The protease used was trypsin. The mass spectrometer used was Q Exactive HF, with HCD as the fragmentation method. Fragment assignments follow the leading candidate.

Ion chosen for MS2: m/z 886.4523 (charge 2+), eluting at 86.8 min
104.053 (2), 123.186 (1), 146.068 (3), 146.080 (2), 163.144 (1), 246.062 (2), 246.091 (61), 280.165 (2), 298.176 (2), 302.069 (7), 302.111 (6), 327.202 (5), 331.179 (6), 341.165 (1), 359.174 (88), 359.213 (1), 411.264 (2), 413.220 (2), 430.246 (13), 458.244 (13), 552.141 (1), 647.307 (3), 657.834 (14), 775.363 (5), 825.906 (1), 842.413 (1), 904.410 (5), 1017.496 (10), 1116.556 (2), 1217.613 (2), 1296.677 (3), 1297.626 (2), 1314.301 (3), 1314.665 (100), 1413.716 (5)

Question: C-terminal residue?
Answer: Arginine [R].

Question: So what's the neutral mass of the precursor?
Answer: Computed: 1770.890 Da. Method: (m/z − 1.00728) × 2.

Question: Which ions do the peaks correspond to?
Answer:
647.307 y6
775.363 y7
904.410 y8
1017.496 y9
1116.556 y10
1217.613 y11
1314.665 y12
657.834 y12²⁺
246.091 b2
359.174 b3
458.244 b4
1297.626 y12-NH3
341.165 b3-H2O
331.179 a3
430.246 a4
280.165 internal VPT-H2O
298.176 internal VPT
327.202 internal NLV
104.053 M immonium

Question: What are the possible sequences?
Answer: MNLVPTVIEQSAQGER
P(correct): 99%

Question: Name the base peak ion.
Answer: m/z 1314.665, ion y12, the last 12 residues (PTVIEQSAQGER), charge 1+.

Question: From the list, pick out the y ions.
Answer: y6, y7, y8, y9, y10, y11 and y12.